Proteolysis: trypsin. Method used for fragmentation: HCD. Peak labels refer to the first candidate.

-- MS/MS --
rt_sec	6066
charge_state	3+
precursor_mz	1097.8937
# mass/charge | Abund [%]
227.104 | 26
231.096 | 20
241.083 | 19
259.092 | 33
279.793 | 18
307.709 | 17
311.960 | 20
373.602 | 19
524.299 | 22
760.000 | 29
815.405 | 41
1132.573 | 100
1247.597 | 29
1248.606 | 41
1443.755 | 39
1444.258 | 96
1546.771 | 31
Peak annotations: 227.104 (int PE), 231.096 (a2+), 241.083 (b2-H2O+), 259.092 (b2+), 815.405 (y6+), 1132.573 (y9+), 1247.597 (y10+), 1248.606 (y10+ isotope), 1443.755 (y25++), 1444.258 (y25++ isotope), 1546.771 (y13+)
Leading candidate: EEFPEATIIRPSVIYGELDGFIQYYVSR
Confidence: 60%
Observed mass: 3290.659 Da